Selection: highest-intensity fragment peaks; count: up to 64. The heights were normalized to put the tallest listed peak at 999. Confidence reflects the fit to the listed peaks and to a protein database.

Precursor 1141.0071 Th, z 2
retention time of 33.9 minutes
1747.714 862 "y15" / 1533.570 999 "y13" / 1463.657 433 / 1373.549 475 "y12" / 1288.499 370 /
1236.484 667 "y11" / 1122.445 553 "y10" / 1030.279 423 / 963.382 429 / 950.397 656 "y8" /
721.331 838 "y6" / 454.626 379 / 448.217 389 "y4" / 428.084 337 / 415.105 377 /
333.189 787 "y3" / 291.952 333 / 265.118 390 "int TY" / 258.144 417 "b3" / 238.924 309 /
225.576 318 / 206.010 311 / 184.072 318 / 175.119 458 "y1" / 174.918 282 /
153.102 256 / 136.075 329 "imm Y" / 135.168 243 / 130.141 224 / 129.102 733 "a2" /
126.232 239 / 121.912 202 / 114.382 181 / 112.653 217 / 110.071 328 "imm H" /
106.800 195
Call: GVTYITLC(cam)HNGDNDIC(cam)DSAR
Certainty: 99%
Chemical formula: C92H145N29O35S2; Monoisotopic mass: 2279.9899 Da; Mass error: +4.3 ppm; Share of listed intensity explained: 58%; Bond coverage: 11 of 19; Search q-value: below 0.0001; Neutral mass: 2280.000 Da

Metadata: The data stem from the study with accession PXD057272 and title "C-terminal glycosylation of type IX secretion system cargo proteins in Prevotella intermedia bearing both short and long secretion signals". In terms of species, the sample is from Prevotella intermedia ATCC 25611 = DSM 20706. Conditions of this sample: strain: ATCC 25611; medium: brain-heart infusion and tryptic soy broth with hemin, vitamin K and cysteine; time: 24 h growth. The proteins underwent trypsin digestion. For these measurements the instrument was Orbitrap Fusion Lumos.